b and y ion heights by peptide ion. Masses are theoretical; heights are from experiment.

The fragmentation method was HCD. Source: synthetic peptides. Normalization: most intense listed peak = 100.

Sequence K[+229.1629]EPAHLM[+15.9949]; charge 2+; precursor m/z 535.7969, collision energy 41
    166.053[15] (y1)
    279.137[14] (y2)
    396.732[32] (b5++)
    416.196[8] (y3)
    453.274[6] (b6++)
    487.308[52] (b2)
    584.286[4] (y5)
    655.398[100] (b4)
    792.457[4] (b5)

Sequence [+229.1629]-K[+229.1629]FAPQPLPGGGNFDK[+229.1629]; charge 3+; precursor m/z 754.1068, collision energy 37
    294.218[2] (b1++)
    367.752[6] (b2++)
    376.276[27] (y1)
    403.270[27] (b3++)
    451.797[6] (b4++)
    491.303[10] (y2)
    510.769[21] (y8++)
    515.826[100] (b5++)
    564.352[10] (b6++)
    587.428[8] (b1)
    620.895[17] (b7++)
    638.371[7] (y3)
    734.497[7] (b2)
    752.414[3] (y4)
    805.534[15] (b3)
    809.435[4] (y5)
    866.457[6] (y6)
    902.586[1] (b4)
    923.478[13] (y7)
    1020.531[57] (y8)
    1030.645[19] (b5)
    1133.615[3] (y9)
    1230.668[6] (y10)
    1240.782[5] (b7)

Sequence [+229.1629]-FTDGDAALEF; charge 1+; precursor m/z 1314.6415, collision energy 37
    377.239[27] (b1)
    478.286[11] (b2)
    593.313[53] (b3)
    650.335[6] (b4)
    765.362[100] (b5)
    836.399[40] (b6)
    907.436[30] (b7)
    1020.520[7] (b8)
    1149.562[3] (b9)

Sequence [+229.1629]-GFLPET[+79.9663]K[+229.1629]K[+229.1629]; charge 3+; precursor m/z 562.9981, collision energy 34
    287.192[8] (b1)
    367.270[100] (y2++)
    376.276[34] (y1)
    434.260[23] (b2)
    457.777[2] (y3++)
    547.344[51] (b3)
    570.825[15] (y5++)
    773.440[16] (b5)

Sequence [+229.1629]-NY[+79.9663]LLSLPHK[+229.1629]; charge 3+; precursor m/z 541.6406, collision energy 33
    257.171[35] (y2++)
    305.697[100] (y3++)
    344.213[2] (b1)
    362.239[8] (y4++)
    376.276[30] (y1)
    405.755[3] (y5++)
    513.335[23] (y2)
    587.243[10] (b2)
    610.387[58] (y3)
    700.327[21] (b3)
    723.471[2] (y4)
    810.503[2] (y5)
    813.411[14] (b4)
    900.443[12] (b5)
    1013.527[9] (b6)

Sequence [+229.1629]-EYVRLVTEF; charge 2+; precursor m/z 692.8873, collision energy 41
    166.086[21] (y1)
    295.129[4] (y2)
    359.213[46] (b1)
    389.226[54] (b4++)
    445.768[10] (b5++)
    495.303[12] (b6++)
    522.276[100] (b2)
    545.827[10] (b7++)
    610.348[23] (b8++)
    621.345[56] (b3)
    764.430[12] (y6)
    777.446[8] (b4)
    863.499[12] (y7)
    890.530[4] (b5)
    989.598[2] (b6)
    1026.562[37] (y8)

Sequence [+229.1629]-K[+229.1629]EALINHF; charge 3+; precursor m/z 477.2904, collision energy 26
    166.086[3] (y1)
    303.145[7] (y2)
    358.739[1] (b2++)
    394.258[3] (b3++)
    417.188[1] (y3)
    450.800[10] (b4++)
    507.342[18] (b5++)
    564.363[100] (b6++)
    632.893[8] (b7++)
    1127.719[1] (b6)

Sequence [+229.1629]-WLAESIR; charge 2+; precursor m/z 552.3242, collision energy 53
    175.119[100] (y1)
    288.203[9] (y2)
    375.235[27] (y3)
    416.250[80] (b1)
    504.278[4] (y4)
    529.334[66] (b2)
    575.315[7] (y5)
    600.371[42] (b3)
    688.399[6] (y6)
    729.413[20] (b4)
    816.445[2] (b5)

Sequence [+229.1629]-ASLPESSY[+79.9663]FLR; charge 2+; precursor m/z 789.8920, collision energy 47
    175.119[81] (y1)
    288.203[12] (y2)
    301.207[62] (b1)
    388.239[100] (b2)
    435.271[9] (y3)
    501.323[75] (b3)
    678.301[3] (y4)
    727.419[14] (b5)
    765.333[4] (y5)
    814.451[6] (b6)
    852.365[12] (y6)
    901.483[8] (b7)
    1078.460[9] (y8)
    1278.577[1] (y10)

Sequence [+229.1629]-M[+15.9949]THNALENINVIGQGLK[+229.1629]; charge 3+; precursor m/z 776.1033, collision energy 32
    337.724[1] (y4++)
    365.181[14] (b4++)
    376.276[35] (y1)
    400.700[37] (b5++)
    457.242[22] (b6++)
    478.253[1] (b2)
    489.360[12] (y2)
    521.763[33] (b7++)
    546.381[44] (y3)
    578.785[100] (b8++)
    615.312[5] (b3)
    635.327[42] (b9++)
    674.440[17] (y4)
    692.348[81] (b10++)
    729.355[4] (b4)
    731.461[95] (y5)
    741.882[46] (b11++)
    798.424[5] (b12++)
    800.392[6] (b5)
    844.545[51] (y6)
    913.476[9] (b6)
    943.614[8] (y7)
    1042.519[6] (b7)
    1057.657[17] (y8)
    1156.562[3] (b8)
    1284.784[1] (y10)

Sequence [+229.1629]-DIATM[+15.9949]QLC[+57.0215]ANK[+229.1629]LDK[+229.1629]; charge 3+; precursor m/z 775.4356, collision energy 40
    345.197[100] (b1)
    376.276[95] (y1)
    458.281[45] (b2)
    481.326[6] (y4++)
    491.303[25] (y2)
    529.318[49] (b3)
    538.347[9] (y5++)
    573.866[13] (y6++)
    604.387[24] (y3)
    630.366[36] (b4)
    653.881[13] (y7++)
    710.423[8] (y8++)
    774.453[8] (y9++)
    777.401[5] (b5)
    905.460[5] (b6)
    961.645[5] (y4)
    975.015[3] (b13++)
    1018.544[3] (b7)
    1075.688[9] (y5)
    1146.725[11] (y6)
    1306.755[13] (y7)
    1419.839[4] (y8)

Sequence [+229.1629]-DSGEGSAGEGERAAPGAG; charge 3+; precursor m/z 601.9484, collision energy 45
    147.076[28] (y2)
    204.098[10] (y3)
    301.151[100] (y4)
    345.197[50] (b1)
    432.229[22] (b2)
    489.251[64] (b3)
    599.326[11] (y7)
    618.293[56] (b4)
    675.315[54] (b5)
    681.310[79] (b12++)
    716.829[21] (b13++)
    752.347[18] (b14++)
    762.347[47] (b6)
    785.390[32] (y9)
    829.384[16] (b16++)
    833.384[18] (b7)
    890.405[18] (b8)
    971.454[21] (y11)
    1019.448[15] (b9)
    1076.469[9] (b10)
    1205.512[11] (b11)

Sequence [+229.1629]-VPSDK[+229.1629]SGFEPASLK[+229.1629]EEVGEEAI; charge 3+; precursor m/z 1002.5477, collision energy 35
    132.102[4] (y1)
    203.139[4] (y2)
    329.239[100] (b1)
    426.291[1] (b2)
    493.308[5] (b5++)
    513.323[2] (b3)
    536.824[5] (b6++)
    565.335[7] (b7++)
    628.350[28] (b4)
    638.869[15] (b8++)
    703.390[52] (b9++)
    751.916[6] (b10++)
    787.435[10] (b11++)
    830.951[6] (b12++)
    887.493[4] (b13++)
    1066.122[2] (b14++)
    1129.662[1] (b7)
    1130.643[2] (b15++)
    1189.646[9] (y18++)
    1195.165[4] (b16++)
    1232.657[4] (y9)
    1276.730[1] (b8)
    1339.202[16] (y21++)
    1345.741[2] (y10)
    1405.773[5] (b9)
    1432.773[2] (y11)
    1600.863[5] (y13)

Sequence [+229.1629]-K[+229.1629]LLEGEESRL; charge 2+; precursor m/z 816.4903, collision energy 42
    132.102[2] (y1)
    288.203[11] (y2)
    375.235[100] (y3)
    500.334[16] (b5++)
    504.278[34] (y4)
    564.855[39] (b6++)
    587.428[75] (b1)
    629.376[38] (b7++)
    633.320[3] (y5)
    672.892[17] (b8++)
    690.342[63] (y6)
    700.512[30] (b2)
    750.943[17] (b9++)
    813.596[21] (b3)
    819.384[19] (y7)
    932.468[23] (y8)
    942.639[25] (b4)
    999.660[7] (b5)
    1045.552[17] (y9)
    1128.703[20] (b6)
    1257.745[11] (b7)